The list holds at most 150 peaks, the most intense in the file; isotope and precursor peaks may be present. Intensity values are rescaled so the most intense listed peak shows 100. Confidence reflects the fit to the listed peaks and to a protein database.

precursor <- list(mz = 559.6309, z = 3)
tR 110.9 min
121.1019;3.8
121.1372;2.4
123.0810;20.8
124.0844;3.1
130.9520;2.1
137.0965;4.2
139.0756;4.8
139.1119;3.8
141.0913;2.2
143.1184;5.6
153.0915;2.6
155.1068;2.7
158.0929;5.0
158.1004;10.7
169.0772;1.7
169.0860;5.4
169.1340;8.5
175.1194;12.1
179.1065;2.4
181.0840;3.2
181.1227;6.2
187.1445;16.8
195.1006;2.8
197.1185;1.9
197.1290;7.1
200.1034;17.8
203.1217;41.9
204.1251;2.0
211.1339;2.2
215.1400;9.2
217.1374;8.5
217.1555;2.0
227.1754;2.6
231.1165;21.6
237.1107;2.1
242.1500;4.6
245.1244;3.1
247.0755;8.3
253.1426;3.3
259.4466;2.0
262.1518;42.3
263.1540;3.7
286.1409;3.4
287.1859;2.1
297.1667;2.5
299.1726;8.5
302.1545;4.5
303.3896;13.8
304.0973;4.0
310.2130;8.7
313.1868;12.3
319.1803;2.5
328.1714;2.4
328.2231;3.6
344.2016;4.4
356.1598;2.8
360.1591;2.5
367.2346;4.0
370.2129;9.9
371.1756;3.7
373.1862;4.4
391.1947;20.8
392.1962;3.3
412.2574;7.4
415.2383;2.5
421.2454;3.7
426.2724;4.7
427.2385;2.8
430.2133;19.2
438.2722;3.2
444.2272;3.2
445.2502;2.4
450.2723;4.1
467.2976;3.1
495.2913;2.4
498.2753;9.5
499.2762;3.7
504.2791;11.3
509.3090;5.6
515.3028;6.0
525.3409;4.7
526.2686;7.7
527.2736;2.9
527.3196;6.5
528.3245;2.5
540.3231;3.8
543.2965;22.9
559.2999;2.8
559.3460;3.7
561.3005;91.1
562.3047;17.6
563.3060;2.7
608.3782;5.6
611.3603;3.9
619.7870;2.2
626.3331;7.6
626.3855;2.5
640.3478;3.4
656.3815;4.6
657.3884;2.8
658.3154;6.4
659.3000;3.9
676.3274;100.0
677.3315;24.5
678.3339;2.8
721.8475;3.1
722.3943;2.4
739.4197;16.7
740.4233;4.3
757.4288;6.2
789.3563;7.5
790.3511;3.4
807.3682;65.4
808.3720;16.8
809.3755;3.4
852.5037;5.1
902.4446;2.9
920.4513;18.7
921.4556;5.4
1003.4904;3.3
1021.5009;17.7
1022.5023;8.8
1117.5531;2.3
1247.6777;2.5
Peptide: MVAQLLTLMDGLESR
Certainty: very strong
Mods: none
Calculated monoisotopic mass: 1675.8637 Da
Precursor mass error: +4.3 ppm
Explained intensity: 75%
Bonds covered: 13 of 14
Residues whose order the peaks leave open: M1-V2
Assigned peaks: [(676.3274, "y6"), (561.3005, "y5"), (807.3682, "y7"), (262.1518, "y2"), (203.1217, "a2"), (677.3315, "y6 isotope"), (543.2965, "b5"), (231.1165, "b2"), (391.1947, "y3"), (430.2133, "b4"), (920.4513, "y8"), (200.1034, "internal AQ"), (1021.5009, "y9"), (562.3047, "y5 isotope"), (808.3720, "y7 isotope"), (187.1445, "internal LT-CO"), (739.4197, "b7-H2O"), (313.1868, "internal AQL"), (175.1194, "y1"), (504.2791, "y4"), (215.1400, "internal LT"), (1022.5023, "y9 isotope"), (310.2130, "internal LLT-H2O"), (299.1726, "internal VAQ"), (247.0755, "internal MD"), (526.2686, "b5-NH3"), (789.3563, "y7-H2O"), (412.2574, "internal VAQL"), (197.1290, "internal LT-H2O"), (658.3154, "y6-H2O"), (757.4288, "b7"), (515.3028, "a5"), (921.4556, "y8 isotope"), (852.5037, "b8-H2O"), (158.0929, "y1-NH3"), (426.2724, "internal AQLL"), (242.1500, "internal QL"), (656.3815, "b6"), (302.1545, "b3"), (373.1862, "y3-H2O"), (740.4233, "b7-H2O isotope"), (304.0973, "internal MDG"), (659.3000, "y6-NH3"), (263.1540, "y2 isotope"), (328.2231, "internal LLT"), (286.1409, "internal DGL"), (809.3755, "y7 2nd isotope"), (1003.4904, "y9-H2O"), (392.1962, "y3 isotope"), (245.1244, "y2-NH3"), (527.2736, "b5-NH3 isotope"), (902.4446, "y8-H2O"), (678.3339, "y6 2nd isotope"), (657.3884, "b6 isotope"), (563.3060, "y5 2nd isotope"), (227.1754, "internal LL"), (1247.6777, "y11"), (360.1591, "internal LMD"), (1117.5531, "y10-NH3"), (204.1251, "a2 isotope")]

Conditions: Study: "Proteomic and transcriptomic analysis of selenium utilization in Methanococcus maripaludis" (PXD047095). The sample originates from Methanococcus maripaludis. Sample details: strain: JJ (DSM 2067); genome: CP026606; material: cells; medium: McSe medium. Proteins were cut into peptides with trypsin. The spectra come from Q Exactive, and fragmentation was by HCD.